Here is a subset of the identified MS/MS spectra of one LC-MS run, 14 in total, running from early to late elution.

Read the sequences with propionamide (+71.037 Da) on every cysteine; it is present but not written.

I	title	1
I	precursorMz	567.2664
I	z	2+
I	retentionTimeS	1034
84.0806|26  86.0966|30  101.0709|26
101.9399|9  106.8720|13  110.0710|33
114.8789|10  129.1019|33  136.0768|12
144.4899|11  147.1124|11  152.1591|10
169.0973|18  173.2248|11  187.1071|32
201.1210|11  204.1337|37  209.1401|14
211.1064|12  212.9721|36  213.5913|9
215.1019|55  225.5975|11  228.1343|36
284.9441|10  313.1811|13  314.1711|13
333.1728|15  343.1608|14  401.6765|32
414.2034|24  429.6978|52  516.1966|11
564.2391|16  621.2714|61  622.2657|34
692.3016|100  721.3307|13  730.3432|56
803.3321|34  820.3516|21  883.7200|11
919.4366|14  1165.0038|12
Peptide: VDVQAGGCEGK, 99%
PTMs: only the fixed ones | Precursor mass error: -0.0 ppm | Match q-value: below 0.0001 | Residues whose order the peaks leave open: V1-D2, G7-C8
Fragment matches: y7 (692.30), y6 (621.27), b2 (215.10), y2 (204.13), internal-VQ (228.13), y8-NH3 (803.33), y1-H2O (129.10), a2 (187.11), y8-H2O^2 (401.68), imm(Q) (101.07), imm(K-NH3) (84.08), y8 (820.35), y5 (564.24), y3 (333.17), internal-DVQ (343.16), y9 (919.44), b3 (314.17), y1 (147.11)

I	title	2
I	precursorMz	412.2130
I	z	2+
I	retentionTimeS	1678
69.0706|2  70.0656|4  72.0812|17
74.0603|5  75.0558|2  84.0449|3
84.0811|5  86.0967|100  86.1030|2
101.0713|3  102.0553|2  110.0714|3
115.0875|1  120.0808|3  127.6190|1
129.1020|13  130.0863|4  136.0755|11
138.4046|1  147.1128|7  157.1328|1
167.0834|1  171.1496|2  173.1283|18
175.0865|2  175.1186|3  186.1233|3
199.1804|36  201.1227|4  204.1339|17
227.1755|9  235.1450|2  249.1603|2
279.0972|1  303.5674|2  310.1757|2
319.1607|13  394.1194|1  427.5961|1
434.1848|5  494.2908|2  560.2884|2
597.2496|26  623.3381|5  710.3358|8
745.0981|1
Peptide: ILYDDGK, 99%
PTMs: none | Precursor mass error: -1.1 ppm | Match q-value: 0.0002 | Taxon: Bos taurus | Residues whose order the peaks leave open: none
Fragment matches: imm(L/I) (86.10), a2 (199.18), y5 (597.25), y2 (204.13), y1-H2O (129.10), y3 (319.16), imm(Y) (136.08), b2 (227.18), y6 (710.34), y1 (147.11), y4 (434.18), imm(K-NH3) (84.08), y1-NH3 (130.09), y2-H2O (186.12), internal-YD (279.10)

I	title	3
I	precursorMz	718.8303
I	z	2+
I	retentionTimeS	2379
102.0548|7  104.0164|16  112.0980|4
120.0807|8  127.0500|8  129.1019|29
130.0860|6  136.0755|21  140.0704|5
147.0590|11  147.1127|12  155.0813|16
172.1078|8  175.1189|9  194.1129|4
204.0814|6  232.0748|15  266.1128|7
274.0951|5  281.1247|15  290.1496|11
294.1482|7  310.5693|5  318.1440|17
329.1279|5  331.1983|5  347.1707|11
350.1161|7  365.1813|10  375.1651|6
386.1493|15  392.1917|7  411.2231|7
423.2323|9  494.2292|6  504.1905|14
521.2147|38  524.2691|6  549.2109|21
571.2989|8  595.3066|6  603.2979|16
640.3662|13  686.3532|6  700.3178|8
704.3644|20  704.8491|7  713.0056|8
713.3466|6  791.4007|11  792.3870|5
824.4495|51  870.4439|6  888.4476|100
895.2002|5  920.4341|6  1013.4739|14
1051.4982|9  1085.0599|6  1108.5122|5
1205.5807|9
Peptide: CGPGYPSPLEAM[+15.9949]K, 99%
PTMs: oxidation on M12 | Precursor mass error: -1.1 ppm | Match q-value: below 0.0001 | Taxon: Bos taurus | Residues whose order the peaks leave open: C1-G2, P8-L9
Fragment matches: y8 (888.45), y8-CH4SO (824.45), a5 (521.21), y1-H2O (129.10), imm(Y) (136.08), b5 (549.21), y6 (704.36), internal-PGY (318.14), internal-GP (155.08), y11^2 (603.30), b4 (386.15), b2 (232.07), y6-CH4SO (640.37), y1 (147.11), y7 (791.40), a1 (147.06), y3 (365.18), y11 (1205.58), y9 (1051.50), y11-CH4SO^2 (571.30), y2 (294.15), imm(E) (102.05), internal-PLEA (411.22), internal-PSPLEA (595.31), y6-H2O (686.35), y8-H2O (870.44), y1-NH3 (130.09), internal-PSPLE (524.27), y4 (494.23), internal-GPGY (375.17), a2 (204.08), b3 (329.13)

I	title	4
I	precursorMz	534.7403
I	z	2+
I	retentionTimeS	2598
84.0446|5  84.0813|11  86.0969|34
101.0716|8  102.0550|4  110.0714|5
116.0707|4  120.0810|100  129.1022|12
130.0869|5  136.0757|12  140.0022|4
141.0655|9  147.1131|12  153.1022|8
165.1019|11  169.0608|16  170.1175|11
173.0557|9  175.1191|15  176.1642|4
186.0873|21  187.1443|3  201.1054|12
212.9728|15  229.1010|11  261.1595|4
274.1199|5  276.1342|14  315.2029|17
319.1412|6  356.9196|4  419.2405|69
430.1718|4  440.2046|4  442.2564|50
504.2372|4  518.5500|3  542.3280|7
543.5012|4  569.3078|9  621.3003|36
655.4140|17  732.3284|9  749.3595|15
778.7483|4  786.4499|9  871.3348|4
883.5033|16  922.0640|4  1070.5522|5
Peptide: GDFQSDPFR, 99%
PTMs: none | Precursor mass error: -1.1 ppm | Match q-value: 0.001 | Taxon: Bos taurus | Residues whose order the peaks leave open: G1-D2, S5-D6, P7-F8
Fragment matches: imm(F) (120.08), y3 (419.24), y5 (621.30), y6 (749.36), y1 (175.12), b2 (173.06), y6-NH3 (732.33), imm(Q) (101.07), imm(Q-NH3) (84.04), y7-NH3^2 (440.20), b4-H2O (430.17)
Looks chimeric with: ANPMLNLPAK/2 at m/z 534.80, with y1 (147.11), b2 (186.09), y3 (315.20), y5 (542.33), y6 (655.41), y7 (786.45), y8 (883.50)

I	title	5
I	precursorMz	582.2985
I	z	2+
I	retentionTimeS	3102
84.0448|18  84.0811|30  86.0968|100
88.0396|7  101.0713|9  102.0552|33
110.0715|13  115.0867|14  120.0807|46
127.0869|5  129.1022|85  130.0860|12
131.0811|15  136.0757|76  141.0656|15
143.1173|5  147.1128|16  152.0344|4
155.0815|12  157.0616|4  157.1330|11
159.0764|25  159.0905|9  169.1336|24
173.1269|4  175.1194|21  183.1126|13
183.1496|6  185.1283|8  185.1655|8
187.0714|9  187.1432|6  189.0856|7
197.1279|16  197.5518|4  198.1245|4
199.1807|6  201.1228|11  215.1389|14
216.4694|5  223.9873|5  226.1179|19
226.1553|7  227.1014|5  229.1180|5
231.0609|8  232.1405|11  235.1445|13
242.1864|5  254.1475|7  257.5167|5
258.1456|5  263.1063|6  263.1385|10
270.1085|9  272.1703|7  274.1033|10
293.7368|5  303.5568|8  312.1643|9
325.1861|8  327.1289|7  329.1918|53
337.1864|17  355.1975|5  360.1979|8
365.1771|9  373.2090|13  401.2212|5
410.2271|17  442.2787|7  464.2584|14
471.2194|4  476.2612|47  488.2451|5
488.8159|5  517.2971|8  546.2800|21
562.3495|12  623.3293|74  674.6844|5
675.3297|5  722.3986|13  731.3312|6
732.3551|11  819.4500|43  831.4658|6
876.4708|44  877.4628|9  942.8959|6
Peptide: ASEGPVFFPGR, 99%
PTMs: none | Precursor mass error: +4.6 ppm | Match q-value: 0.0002 | Taxon: Bos taurus | Residues whose order the peaks leave open: A1-S2
Fragment matches: y5 (623.33), y3 (329.19), y4 (476.26), imm(F) (120.08), y8 (876.47), y7 (819.45), imm(E) (102.06), b2 (159.08), y1 (175.12), imm(E-H2O) (84.04), y7^2 (410.23), b2-H2O (141.07), a2 (131.08), y6 (722.40), y2 (232.14), internal-SEG (274.10), y5^2 (312.16), b3-H2O (270.11), b4-H2O (327.13), internal-GPV (254.15), internal-GPVF (401.22)

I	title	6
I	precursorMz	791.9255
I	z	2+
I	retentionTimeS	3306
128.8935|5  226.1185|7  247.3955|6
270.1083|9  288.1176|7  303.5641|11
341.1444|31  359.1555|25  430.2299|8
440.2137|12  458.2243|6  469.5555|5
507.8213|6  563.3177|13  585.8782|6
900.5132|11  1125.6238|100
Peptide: GETAVPGAPETLTALR, 90%
PTMs: none | Precursor mass error: +0.1 ppm | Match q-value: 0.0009 | Taxon: Bos taurus | Residues whose order the peaks leave open: G1-T3, P6-A8, P9-R16
Fragment matches: y11 (1125.62), b4-H2O (341.14), b4 (359.16), y11^2 (563.32), b5-H2O (440.21), y8 (900.51), b3-H2O (270.11), a5 (430.23), b3 (288.12), internal-PGA (226.12), b5 (458.22)

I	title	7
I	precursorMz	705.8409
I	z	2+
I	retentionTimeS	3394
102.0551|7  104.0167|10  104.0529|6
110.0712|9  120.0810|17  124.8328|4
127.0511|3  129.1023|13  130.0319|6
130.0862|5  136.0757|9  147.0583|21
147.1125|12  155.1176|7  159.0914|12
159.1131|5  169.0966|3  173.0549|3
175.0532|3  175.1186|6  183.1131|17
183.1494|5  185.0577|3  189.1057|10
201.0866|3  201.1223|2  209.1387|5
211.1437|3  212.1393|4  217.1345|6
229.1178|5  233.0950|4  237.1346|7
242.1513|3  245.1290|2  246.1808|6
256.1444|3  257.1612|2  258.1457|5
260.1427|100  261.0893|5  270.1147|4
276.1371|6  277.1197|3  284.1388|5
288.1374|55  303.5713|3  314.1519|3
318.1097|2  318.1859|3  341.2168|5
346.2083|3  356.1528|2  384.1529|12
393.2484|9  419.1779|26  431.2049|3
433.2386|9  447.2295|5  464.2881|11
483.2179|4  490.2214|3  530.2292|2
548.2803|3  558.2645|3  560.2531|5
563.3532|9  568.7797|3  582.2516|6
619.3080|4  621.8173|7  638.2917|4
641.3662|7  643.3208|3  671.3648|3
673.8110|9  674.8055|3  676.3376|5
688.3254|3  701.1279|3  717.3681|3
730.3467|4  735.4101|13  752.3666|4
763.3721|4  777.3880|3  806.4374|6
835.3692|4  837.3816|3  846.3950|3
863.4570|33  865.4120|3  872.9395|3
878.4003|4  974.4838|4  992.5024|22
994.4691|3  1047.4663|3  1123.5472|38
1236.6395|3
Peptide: CLMEGAGDVAFVK, 99%
PTMs: only the fixed ones | Precursor mass error: -0.8 ppm | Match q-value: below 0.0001 | Taxon: Bos taurus | Residues whose order the peaks leave open: G7-D8
Fragment matches: a2 (260.14), b2 (288.14), y11 (1123.55), y9 (863.46), b3 (419.18), y10 (992.50), a1 (147.06), imm(F) (120.08), y1-H2O (129.10), y7 (735.41), y1 (147.11), y4 (464.29), y5 (563.35), y3 (393.25), imm(E) (102.06), y8 (806.44), internal-LM-CO (217.13), imm(M) (104.05), y2 (246.18), y1-NH3 (130.09), internal-ME (261.09), y10-H2O (974.48), internal-ME-CO (233.10), internal-GD (173.05), y12 (1236.64), internal-MEG (318.11), internal-LM (245.13)
Looks chimeric with: M[+15.9949]KPWFEVGDENSGWSAQK/3 at m/z 704.66, with b2 (276.14), y3 (346.21), y4 (433.24), y6 (676.34), y7 (763.37)

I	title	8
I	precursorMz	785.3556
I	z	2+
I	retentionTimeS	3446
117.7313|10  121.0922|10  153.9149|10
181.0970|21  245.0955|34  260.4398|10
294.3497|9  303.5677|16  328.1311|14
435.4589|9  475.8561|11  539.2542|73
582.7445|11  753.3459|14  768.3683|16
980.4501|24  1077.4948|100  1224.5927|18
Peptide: M[+15.9949]PTFPPDYGFPER, 90%
PTMs: oxidation on M1 | Precursor mass error: -0.2 ppm | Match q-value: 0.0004 | Taxon: Bos taurus | Residues whose order the peaks leave open: M1-P2, T3-F4, P6-D7, Y8-R13
Fragment matches: y9 (1077.49), y9^2 (539.25), b2 (245.10), y8 (980.45), b2-CH4SO (181.10), y6 (768.37), b3-H2O (328.13)

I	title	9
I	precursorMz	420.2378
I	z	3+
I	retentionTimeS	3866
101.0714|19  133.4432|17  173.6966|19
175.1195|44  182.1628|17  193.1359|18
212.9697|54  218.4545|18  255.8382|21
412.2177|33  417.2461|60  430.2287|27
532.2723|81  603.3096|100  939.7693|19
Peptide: IGASTLLADIER, 90%
PTMs: none | Precursor mass error: -1.0 ppm | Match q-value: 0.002 | Taxon: Bos taurus | Residues whose order the peaks leave open: I1-T5, I10-E11
Fragment matches: y5 (603.31), y4 (532.27), y3 (417.25), y1 (175.12), b5-H2O (412.22), b5 (430.23)

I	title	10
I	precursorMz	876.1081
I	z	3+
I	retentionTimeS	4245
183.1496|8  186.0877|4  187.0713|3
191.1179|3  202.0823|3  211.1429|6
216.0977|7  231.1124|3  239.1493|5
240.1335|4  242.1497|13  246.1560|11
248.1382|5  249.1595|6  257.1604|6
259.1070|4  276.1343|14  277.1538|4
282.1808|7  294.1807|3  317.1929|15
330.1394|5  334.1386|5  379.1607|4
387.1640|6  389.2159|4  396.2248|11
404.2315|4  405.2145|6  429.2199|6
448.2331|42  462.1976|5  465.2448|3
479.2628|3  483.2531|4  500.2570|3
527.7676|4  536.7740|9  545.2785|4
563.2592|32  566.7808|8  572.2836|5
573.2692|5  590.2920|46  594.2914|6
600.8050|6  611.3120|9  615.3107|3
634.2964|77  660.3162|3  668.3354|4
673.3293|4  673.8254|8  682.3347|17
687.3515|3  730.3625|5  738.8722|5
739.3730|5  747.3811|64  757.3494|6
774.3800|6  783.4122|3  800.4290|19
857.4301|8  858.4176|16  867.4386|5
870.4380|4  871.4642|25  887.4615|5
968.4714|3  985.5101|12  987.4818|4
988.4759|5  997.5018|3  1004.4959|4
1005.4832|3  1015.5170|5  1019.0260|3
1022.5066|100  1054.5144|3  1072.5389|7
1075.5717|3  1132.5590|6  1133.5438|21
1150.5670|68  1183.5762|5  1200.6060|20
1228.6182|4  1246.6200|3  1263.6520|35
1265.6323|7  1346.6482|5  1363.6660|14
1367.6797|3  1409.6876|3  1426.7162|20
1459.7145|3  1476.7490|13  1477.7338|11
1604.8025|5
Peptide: KQFGEPLANSQYLQFQLADMAAR, 99%
PTMs: none | Precursor mass error: +0.6 ppm | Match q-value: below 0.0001 | Taxon: Bos taurus | Residues whose order the peaks leave open: K1-Q2, G4-E5, F15-Q16, A22-R23
Fragment matches: y9 (1022.51), y6 (634.30), y10 (1150.57), y7 (747.38), b5 (590.29), y4 (448.23), y11 (1263.65), y5 (563.26), b8 (871.46), y10-NH3 (1133.54), b11 (1200.61), y12 (1426.72), b7 (800.43), b12^2 (682.33), y8-NH3 (858.42), y3 (317.19), internal-QF (276.13), b12 (1363.67), internal-LQ (242.15), b13 (1476.75), b9 (985.51), y2 (246.16), internal-PLAN (396.22), internal-PLANSQ (611.31), b10^2 (536.77), y8-H2O (857.43), internal-PL-CO (183.15), y10-H2O^2 (566.78), b12-NH3^2 (673.83), internal-SQ (216.10), internal-PLA (282.18), b10 (1072.54), b11^2 (600.81), y10-H2O (1132.56), internal-QYL (405.21), internal-PL (211.14), y8-H2O^2 (429.22), internal-YL-CO (249.16), b2 (257.16), b11-NH3 (1183.58), b14 (1604.80), internal-FGE (334.14), b12-NH3 (1346.65), b13^2 13C (739.37), b15-H2O^2 (867.44), b5-H2O (572.28), b2-H2O (239.15), b13^2 (738.87), b5-NH3 (573.27), internal-QF-CO (248.14), internal-NSQ (330.14), internal-QFGE (462.20), b3 (404.23), b12-H2O^2 (673.33), b2-NH3 (240.13), internal-YL (277.15), internal-PLANS (483.25), internal-SQY (379.16), b10-H2O^2 (527.77), internal-AN (186.09), y9-H2O (1004.50), internal-LQF (389.22), precursor-NH3^3 (870.44), y12-NH3 (1409.69), internal-GE (187.07), b6 (687.35), internal-NS (202.08), y9-NH3 (1005.48), b13-NH3 (1459.71), y11-NH3 (1246.62)

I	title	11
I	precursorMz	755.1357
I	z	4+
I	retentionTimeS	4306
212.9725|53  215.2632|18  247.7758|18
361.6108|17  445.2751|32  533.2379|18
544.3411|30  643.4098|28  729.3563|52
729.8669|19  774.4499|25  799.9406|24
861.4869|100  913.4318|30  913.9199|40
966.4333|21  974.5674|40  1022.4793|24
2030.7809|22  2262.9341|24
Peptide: IQHSITAQDHQPTPDSCIISMVVGQLK, 90%
PTMs: only the fixed ones | Precursor mass error: +0.9 ppm | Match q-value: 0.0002 | Taxon: Bos taurus | Residues whose order the peaks leave open: I1-T13, P14-I18, G24-K27
Fragment matches: y8 (861.49), b13^2 (729.36), y9 (974.57), y4 (445.28), y5 (544.34), y6 (643.41), y7 (774.45), b18^2 (1022.48)

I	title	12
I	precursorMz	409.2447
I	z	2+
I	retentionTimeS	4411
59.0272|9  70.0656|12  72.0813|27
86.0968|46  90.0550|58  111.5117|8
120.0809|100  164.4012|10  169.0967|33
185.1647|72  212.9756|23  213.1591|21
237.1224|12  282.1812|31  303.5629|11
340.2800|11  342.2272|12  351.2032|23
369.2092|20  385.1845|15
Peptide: VLPALSFA, 90%
PTMs: none | Precursor mass error: +0.4 ppm | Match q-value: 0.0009 | Taxon: Bos taurus | Residues whose order the peaks leave open: V1-L2, P3-S6
Fragment matches: imm(F) (120.08), a2 (185.16), y1 (90.06), imm(L/I) (86.10), internal-PA (169.10), internal-LPA (282.18), imm(V) (72.08), b2 (213.16), imm(P) (70.07), y2 (237.12)

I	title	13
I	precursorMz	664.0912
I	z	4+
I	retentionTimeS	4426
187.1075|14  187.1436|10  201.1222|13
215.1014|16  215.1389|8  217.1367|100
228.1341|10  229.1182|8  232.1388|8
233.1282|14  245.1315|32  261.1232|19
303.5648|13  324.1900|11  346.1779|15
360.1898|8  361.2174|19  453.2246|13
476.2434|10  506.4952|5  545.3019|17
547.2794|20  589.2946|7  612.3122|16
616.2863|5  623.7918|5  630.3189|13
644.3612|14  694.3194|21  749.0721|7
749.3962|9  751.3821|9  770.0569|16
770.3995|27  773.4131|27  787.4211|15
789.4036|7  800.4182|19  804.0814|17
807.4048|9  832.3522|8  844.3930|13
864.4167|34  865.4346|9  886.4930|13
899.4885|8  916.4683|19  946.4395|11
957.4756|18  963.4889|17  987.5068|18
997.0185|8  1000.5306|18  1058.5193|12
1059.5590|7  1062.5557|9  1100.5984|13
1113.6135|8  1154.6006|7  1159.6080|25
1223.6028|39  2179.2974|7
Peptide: MLTPAFHYDILKPYVGIM[+15.9949]ADSVR, 99%
PTMs: oxidation on M18 | Precursor mass error: -3.3 ppm | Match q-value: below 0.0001 | Residues whose order the peaks leave open: M1-L2, P4-F6, H7-K12, P13-Y14, S21-R23
Fragment matches: a2 (217.14), y11 (1223.60), y8 (864.42), b2 (245.13), y11-CH4SO (1159.61), y6 (694.32), y5 (547.28), y8-CH4SO (800.42), y3 (361.22), y9 (963.49), y20^3 (770.06), y11^2 (612.31), b3 (346.18), y6-CH4SO (630.32), internal-PAFH (453.22), y4 (476.24), y10-CH4SO (1062.56), y7 (807.40), internal-PYV (360.19), y17^2 (997.02), y9-CH4SO (899.49), y20^2 (1154.60), y7-H2O (789.40), internal-PAFHY (616.29)

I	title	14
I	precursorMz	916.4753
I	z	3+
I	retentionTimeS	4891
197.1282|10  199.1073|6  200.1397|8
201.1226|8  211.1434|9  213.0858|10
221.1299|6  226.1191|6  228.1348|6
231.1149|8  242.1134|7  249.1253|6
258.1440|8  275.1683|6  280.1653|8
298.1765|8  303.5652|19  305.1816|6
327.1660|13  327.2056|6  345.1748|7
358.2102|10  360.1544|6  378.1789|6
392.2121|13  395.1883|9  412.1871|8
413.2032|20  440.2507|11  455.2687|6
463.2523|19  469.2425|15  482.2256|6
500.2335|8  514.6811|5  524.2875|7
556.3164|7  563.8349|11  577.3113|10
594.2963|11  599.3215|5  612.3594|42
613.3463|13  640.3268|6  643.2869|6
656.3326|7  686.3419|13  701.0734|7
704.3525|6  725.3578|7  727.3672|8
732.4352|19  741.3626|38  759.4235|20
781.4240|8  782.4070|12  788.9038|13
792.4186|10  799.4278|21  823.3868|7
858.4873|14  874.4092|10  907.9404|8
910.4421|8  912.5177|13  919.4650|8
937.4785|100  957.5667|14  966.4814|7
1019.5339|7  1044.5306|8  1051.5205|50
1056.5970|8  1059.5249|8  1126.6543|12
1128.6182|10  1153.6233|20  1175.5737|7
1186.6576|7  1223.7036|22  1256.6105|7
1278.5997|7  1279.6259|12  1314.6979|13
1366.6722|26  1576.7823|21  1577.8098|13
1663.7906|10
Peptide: SVASLGGNIITASPISDLNPVFMASGTK, 90%
PTMs: none | Precursor mass error: -6.2 ppm | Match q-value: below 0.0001 | Taxon: Bos taurus | Residues whose order the peaks leave open: S1-A3, L5-N8, T11-S13, P14-I15, D17-L18, P20-V21, G26-K28
Fragment matches: y9 (937.48), y10 (1051.52), y7 (741.36), y13 (1366.67), b9 (799.43), y15 (1576.78), b13-H2O (1153.62), internal-PISD (413.20), y5 (463.25), y9^2 (469.24), y4 (392.21), b10 (912.52), b8 (686.34), b4-H2O (327.17), y15^2 (788.90), y12 (1279.63), b9-NH3 (782.41), y6 (594.30), b5-H2O (440.25), internal-PV (197.13), internal-PI (211.14), y9-H2O (919.47), internal-SPI-H2O (280.17), b9-H2O (781.42), internal-SL (201.12), internal-SPI (298.18), b3 (258.14), internal-NI-CO (200.14), y19-NH3^2 (966.48), y8-NH3 (823.39), b4 (345.17), internal-NI (228.13), y12^2 (640.33), y3 (305.18)

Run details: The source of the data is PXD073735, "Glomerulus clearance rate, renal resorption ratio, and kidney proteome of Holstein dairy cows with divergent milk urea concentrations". In terms of species, the sample is from Bos taurus. Experimental condition: strain: German Holstein; material: kidney cortex and medulla; medium: total mixed ration, 15% crude protein. The proteins were cleaved with trypsin. Analysis was carried out on Q Exactive HF.